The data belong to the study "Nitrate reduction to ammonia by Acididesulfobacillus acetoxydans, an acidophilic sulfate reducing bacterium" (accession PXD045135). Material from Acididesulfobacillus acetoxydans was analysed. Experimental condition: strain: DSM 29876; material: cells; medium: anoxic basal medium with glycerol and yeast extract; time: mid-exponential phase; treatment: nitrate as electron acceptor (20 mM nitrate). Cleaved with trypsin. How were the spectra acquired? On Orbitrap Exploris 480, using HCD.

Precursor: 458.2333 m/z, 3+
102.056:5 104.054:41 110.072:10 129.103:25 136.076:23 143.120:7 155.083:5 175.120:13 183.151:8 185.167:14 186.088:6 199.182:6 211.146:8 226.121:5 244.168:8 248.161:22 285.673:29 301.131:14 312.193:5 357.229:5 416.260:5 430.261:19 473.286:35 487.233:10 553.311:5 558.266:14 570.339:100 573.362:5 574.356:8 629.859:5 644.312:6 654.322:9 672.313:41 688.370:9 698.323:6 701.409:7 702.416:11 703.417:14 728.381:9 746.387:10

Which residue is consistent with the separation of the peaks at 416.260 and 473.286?
The peaks are 57.026 apart, matching glycine (G) with residue mass 57.021.

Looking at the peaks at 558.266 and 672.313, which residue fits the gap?
The separation is 114.047, consistent with asparagine (N) at residue mass 114.043.

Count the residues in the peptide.
Residues: 13.

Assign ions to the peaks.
{"y1+ +R": 175.120, "y4+ +AVA": 416.260, "y5+ +G": 473.286, "y6+ +P": 570.339, "y6++": 285.673, "b2+ +HY": 301.131, "b4+ +SV": 487.233, "b5+ +A": 558.266, "b6+ +N": 672.313, "y6-NH3+": 553.311, "int. PG": 155.083, "int. AN": 186.088, "int. PGA": 226.121, "immonium M": 104.054, "immonium H": 110.072, "immonium Y": 136.076}

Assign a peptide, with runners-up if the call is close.
HYSVANMPGAVAR
Match probability: 0.99
Lower-ranked matches: none

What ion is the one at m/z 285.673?
You are looking at y6++ at m/z 285.673, which corresponds to the last 6 residues (PGAVAR), charge 2+.